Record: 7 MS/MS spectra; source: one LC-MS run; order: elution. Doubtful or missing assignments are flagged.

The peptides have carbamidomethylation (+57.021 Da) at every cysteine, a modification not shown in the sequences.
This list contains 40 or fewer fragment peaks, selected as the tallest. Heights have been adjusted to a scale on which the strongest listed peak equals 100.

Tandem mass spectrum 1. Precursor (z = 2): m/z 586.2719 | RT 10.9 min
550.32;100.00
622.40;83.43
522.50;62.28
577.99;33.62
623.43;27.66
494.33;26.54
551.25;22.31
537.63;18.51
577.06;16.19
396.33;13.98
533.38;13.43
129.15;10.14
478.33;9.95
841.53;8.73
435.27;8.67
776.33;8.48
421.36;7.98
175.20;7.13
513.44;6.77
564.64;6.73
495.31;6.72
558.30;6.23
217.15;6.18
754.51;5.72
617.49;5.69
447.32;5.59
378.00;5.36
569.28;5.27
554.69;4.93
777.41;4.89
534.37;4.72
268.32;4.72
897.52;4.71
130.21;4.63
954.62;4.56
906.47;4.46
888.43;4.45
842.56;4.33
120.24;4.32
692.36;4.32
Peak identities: -
Match: unidentified

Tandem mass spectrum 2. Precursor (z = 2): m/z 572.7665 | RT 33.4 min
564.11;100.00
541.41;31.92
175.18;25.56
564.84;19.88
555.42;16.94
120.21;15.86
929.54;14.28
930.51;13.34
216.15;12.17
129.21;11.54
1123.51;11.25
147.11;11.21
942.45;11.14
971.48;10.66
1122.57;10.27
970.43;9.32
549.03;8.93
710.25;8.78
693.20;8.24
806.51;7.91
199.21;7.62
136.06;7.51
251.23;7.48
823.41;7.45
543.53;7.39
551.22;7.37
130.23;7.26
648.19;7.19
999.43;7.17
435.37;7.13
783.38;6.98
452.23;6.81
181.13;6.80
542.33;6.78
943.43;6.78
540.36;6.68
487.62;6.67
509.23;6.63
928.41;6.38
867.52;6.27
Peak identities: 175.18 y(1) +R | 435.37 y(3) +LF | 452.23 b(4) | 710.25 b(6) +EE | 823.41 b(7) +L | 970.43 b(8) +F | 928.41 y(7)-NH3 | 999.43 y(8)-NH3 | 806.51 b(7)-NH3 | 942.45 a(8) | 693.20 b(6)-NH3 or y(5) | 120.21 imm(F)
Match: QATEEELFR plus a sodium ion in place of a proton (+21.982 Da), site not determined
Probability: 90%
Source protein: Probable imidazolonepropionase (AMDHD1, Q96NU7)
Location: 128-136

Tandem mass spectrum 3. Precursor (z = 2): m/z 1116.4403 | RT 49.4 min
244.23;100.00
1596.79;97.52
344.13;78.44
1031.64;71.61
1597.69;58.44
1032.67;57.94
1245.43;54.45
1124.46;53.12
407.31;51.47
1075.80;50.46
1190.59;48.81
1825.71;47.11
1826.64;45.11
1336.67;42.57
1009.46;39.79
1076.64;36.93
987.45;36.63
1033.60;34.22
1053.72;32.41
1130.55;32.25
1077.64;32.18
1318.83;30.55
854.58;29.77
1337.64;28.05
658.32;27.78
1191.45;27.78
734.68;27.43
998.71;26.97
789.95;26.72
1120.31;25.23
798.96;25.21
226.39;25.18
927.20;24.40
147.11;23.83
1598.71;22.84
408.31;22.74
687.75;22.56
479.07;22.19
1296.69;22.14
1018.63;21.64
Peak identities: 147.11 y(1) +K | 244.23 y(2) +P | 407.31 y(3) +Y | 987.45 y(9) | 1124.46 y(10) +D[Cation:Na] | 1336.67 y(12) +PD | 1596.79 y(14) +PY | 798.96 y(14)++ | 344.13 b(3) +VED | 1245.43 b(10) | 1825.71 b(16) | 789.95 y(14)-H2O++ | 854.58 y(15)-H2O++ | 1337.64 y(12) iso1 | 1597.69 y(14) iso1 | 1826.64 b(16) iso1
Match: VEDYEPYPDDGMGYGDYPK plus a sodium ion in place of a proton (+21.982 Da), site not determined
Probability: 90%
Source protein: NADH dehydrogenase [ubiquinone] 1 beta subcomplex subunit 8, mitochondrial (NDUFB8, O95169)
Location: 59-77

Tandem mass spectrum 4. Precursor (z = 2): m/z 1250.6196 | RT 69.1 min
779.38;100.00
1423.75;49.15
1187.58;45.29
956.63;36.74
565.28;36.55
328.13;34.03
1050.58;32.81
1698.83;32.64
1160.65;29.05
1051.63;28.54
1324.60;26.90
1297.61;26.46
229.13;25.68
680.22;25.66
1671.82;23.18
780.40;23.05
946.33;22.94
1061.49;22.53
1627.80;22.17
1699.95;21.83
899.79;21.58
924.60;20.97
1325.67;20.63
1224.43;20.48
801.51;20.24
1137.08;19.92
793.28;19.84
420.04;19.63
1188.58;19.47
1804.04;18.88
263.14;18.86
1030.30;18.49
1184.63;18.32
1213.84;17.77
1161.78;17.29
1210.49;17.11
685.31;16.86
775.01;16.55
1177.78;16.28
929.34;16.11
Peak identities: 565.28 y(4) | 680.22 y(5) +D | 793.28 y(6) +L | 1050.58 y(9) +GTV | 1187.58 y(10) +H | 1324.60 y(11) +H | 1423.75 y(12) +V | 1627.80 y(14) +GF | 1698.83 y(15) +A | 899.79 y(16)++ +V | 956.63 y(17)++ +N | 1030.30 y(18)++ +F | 229.13 b(2) +LD | 328.13 b(3) +V | 801.51 b(7) | 1184.63 y(21)-H2O++ | 685.31 b(6)-NH3 | 1188.58 y(10) iso1 | 1325.67 y(11) iso1 | 1699.95 y(15) iso1
Match: LDVLFNVAGFVHHGTVLDCEEK with an M+1 precursor
Probability: 99%
Calculated mass: 2498.2264 Da
Intensity explained: 52%
Backbone bonds with an ion: 14 of 21
Source protein: Dehydrogenase/reductase SDR family member 6 (BDH2, Q9BUT1)
Location: 75-96

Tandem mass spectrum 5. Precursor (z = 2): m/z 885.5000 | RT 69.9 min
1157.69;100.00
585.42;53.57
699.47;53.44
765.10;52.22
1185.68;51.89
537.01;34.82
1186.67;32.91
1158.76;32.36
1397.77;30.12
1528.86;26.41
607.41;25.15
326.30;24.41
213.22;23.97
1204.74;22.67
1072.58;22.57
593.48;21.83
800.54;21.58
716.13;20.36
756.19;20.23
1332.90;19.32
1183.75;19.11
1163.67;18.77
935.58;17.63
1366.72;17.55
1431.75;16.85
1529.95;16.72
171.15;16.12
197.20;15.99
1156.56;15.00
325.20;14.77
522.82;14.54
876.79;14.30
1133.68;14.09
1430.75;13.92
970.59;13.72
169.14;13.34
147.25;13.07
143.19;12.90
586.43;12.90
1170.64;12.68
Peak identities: -
Match: none found

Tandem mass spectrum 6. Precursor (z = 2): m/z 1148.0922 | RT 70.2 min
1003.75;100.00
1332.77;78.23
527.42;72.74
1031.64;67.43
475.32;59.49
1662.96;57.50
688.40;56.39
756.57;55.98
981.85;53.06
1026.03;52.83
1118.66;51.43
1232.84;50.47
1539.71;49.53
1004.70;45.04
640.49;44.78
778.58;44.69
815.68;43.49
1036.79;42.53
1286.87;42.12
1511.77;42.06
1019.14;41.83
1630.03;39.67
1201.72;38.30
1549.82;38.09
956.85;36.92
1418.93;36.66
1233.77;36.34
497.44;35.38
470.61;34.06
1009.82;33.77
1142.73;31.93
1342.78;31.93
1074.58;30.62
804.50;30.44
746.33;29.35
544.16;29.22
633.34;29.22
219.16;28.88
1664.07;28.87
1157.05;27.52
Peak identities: 527.42 y(5) | 640.49 y(6) +L | 1003.75 y(9) +SLY | 1118.66 y(10) +N[Deamidated] | 1232.84 y(11) +N | 1418.93 y(13) +SV | 1549.82 y(14) +M | 1662.96 y(15) +I | 633.34 b(7) | 746.33 b(8) +I | 1004.70 y(9) iso1 | 1233.77 y(11) iso1 | 1664.07 y(15) iso1
Match: GCASTGVIMSVNN[Deamidated]SLYLGPILK
Probability: 60%
Lower-ranked matches: other (40%)

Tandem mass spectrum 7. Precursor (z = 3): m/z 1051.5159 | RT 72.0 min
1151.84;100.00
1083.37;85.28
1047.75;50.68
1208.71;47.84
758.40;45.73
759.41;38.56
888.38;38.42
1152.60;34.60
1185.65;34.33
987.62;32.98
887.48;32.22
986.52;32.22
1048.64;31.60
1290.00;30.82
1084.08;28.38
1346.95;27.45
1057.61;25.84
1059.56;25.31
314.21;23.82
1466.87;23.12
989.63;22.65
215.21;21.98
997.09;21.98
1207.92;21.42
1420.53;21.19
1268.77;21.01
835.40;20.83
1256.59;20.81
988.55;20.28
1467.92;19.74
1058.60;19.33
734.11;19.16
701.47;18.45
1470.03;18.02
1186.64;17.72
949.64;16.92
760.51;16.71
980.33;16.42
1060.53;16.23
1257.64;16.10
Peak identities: -
Match: no peptide assigned

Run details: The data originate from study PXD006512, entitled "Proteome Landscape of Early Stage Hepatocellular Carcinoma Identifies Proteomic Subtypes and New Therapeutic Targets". The sample is from Homo sapiens. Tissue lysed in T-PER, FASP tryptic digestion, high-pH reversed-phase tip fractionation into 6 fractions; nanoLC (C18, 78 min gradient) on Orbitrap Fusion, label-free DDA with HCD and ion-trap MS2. Peptides were produced with trypsin as the protease. Fragmentation was carried out by HCD, with Orbitrap Fusion as the instrument. Low-resolution MS/MS; allow 0.5 m/z on fragment masses.